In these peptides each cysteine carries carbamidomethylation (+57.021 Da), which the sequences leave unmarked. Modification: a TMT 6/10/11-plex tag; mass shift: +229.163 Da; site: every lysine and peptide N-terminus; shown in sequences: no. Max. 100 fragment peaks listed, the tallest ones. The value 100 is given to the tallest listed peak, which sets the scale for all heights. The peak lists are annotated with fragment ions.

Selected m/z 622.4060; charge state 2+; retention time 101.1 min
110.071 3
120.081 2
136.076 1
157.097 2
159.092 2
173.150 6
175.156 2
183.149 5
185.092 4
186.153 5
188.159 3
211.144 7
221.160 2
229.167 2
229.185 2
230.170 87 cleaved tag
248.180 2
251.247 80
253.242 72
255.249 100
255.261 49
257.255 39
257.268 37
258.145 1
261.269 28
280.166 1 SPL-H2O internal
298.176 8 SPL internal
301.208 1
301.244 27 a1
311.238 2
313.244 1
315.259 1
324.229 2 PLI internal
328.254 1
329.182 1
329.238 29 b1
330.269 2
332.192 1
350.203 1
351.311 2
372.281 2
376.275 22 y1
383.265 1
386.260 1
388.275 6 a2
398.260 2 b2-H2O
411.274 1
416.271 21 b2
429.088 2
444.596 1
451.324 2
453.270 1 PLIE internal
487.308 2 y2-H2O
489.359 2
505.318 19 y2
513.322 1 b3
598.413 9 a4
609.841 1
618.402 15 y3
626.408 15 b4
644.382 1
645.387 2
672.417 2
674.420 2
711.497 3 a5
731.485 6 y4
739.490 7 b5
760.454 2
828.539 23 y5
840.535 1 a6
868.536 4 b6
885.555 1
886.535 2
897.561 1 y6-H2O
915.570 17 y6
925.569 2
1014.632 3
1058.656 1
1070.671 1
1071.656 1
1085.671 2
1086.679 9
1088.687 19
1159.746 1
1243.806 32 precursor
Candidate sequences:
1. VSPLIEK: 0.99
Mods: only the fixed ones
Elemental formula: C52[13C]8H104N10[15N]2O15
Bonds covered: 6 of 6
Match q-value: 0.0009
From protein: Protein disulfide-isomerase A5 (A0A3Q2DAV5)
Protein's organism: Cyprinodon variegatus
Observed mass: 1242.797 Da

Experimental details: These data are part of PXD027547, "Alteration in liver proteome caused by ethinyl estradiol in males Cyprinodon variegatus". The sample analysed here came from Cyprinodon variegatus. Conditions of this sample: run type: fraction series; material: liver; sex: male; TMT mix: 5 ethinyl estradiol 100 ng/L pools and 5 solvent control (DMSO) pools; time: 7 days exposure. The protein sample was treated with trypsin for digestion. Mass spectrometer: LTQ Orbitrap Elite.